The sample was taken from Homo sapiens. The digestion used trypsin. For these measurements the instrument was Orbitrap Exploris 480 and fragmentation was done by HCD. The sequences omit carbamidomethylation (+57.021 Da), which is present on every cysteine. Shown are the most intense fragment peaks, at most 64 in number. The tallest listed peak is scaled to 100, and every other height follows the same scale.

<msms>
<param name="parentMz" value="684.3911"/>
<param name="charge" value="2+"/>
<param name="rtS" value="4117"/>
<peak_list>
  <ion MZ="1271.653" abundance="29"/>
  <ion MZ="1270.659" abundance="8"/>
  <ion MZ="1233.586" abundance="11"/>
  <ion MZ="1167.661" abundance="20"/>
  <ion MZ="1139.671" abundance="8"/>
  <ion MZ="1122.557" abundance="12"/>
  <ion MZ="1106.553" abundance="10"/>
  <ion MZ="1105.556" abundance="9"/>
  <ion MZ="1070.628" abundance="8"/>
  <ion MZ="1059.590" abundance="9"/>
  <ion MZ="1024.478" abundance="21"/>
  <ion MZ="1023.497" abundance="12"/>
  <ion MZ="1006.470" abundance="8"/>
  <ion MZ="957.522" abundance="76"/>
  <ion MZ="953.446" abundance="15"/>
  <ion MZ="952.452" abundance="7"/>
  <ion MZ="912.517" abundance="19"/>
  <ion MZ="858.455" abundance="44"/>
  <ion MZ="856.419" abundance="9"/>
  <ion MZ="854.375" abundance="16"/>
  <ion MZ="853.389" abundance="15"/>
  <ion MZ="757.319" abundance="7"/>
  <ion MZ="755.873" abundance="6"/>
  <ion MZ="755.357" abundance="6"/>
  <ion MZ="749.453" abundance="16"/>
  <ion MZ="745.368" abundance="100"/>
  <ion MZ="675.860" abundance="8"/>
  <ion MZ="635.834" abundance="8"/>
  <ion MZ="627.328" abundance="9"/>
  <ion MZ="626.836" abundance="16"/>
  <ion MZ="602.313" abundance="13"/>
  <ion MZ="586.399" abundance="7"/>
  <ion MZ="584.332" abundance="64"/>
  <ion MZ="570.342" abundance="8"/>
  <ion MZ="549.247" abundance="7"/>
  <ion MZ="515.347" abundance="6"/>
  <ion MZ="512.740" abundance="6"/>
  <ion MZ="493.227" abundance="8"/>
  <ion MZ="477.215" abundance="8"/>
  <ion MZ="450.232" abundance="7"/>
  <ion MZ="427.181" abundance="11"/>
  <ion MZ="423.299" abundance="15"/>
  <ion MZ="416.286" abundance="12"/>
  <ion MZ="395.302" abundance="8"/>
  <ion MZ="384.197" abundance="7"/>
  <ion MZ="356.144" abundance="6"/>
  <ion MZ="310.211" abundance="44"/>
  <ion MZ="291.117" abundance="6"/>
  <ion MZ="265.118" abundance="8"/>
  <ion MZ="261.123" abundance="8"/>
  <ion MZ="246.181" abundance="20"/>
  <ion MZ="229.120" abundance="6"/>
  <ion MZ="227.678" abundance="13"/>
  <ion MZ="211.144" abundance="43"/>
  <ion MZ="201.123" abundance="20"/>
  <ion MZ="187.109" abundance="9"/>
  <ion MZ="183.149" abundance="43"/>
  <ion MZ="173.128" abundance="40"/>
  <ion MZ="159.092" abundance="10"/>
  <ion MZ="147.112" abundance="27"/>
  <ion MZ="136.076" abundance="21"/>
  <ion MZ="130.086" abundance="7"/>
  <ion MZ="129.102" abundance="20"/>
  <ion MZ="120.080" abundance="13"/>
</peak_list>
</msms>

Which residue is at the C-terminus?
K, lysine.

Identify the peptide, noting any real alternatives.
SIPIVLPVSAEDK
Match confidence: 99%

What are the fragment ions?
[(129.102, "y1-H2O"), (130.086, "y1-NH3"), (147.112, "y1"), (173.128, "a2"), (201.123, "b2"), (310.211, "internal PIV"), (549.247, "y5"), (584.332, "y11++"), (745.368, "y7"), (858.455, "y8"), (957.522, "y9"), (1167.661, "y11")]

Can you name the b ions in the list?
b2.

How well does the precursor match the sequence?
The m/z calculates to 684.3927, so the error is -2.3 ppm.

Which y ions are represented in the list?
y1, y5, y7, y8, y9 and y11.

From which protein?
Bifunctional 3'-phosphoadenosine 5'-phosphosulfate synthase 2 (PAPSS2, O95340), residues 295 to 307.